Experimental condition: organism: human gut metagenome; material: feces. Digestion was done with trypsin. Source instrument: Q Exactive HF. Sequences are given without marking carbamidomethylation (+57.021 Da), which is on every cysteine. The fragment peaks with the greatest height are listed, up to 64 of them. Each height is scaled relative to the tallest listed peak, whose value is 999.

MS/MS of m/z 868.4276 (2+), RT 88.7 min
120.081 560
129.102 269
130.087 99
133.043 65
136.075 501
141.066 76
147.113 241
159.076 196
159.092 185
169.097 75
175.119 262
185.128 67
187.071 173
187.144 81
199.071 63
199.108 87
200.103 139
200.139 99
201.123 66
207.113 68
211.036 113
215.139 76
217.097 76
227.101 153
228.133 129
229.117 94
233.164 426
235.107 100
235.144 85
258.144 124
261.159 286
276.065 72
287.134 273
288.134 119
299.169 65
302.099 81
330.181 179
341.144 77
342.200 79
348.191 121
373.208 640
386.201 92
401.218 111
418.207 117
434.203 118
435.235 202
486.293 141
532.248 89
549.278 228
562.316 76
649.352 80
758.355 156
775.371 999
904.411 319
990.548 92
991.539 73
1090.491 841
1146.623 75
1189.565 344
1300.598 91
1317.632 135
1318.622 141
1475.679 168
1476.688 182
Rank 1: IFSAQVWEPENPYR [confident]
Modifications: none | Chemical formula: C81H114N20O23 | Calculated monoisotopic mass: 1734.8366 Da | Bonds covered: 10 of 13 | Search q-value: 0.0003 | Measured neutral mass: 1734.841 Da | Residues whose order the peaks leave open: I1-F2, P9-E10, P12-Y13
Peak assignments:
175.119,y1
435.235,y3
549.278,y4
775.371,y6
904.411,y7
1090.491,y8
1189.565,y9
1317.632,y10
1475.679,y12
261.159,b2
348.191,b3
418.207,y3-NH3
532.248,y4-NH3
758.355,y6-NH3
1300.598,y10-NH3
330.181,b3-H2O
401.218,b4-H2O
233.164,a2
141.066,int. SA-H2O
159.076,int. SA
199.108,int. EP-CO
200.103,int. AQ
200.139,int. QV-CO
207.113,int. FS-CO
217.097,int. FS-H2O
227.101,int. EP
228.133,int. QV
235.107,int. FS
287.134,int. SAQ
299.169,int. AQV
341.144,int. PEN
386.201,int. SAQV
434.203,int. FSAQ
120.081,F immonium
136.075,Y immonium
159.092,W immonium
1476.688,y12 iso1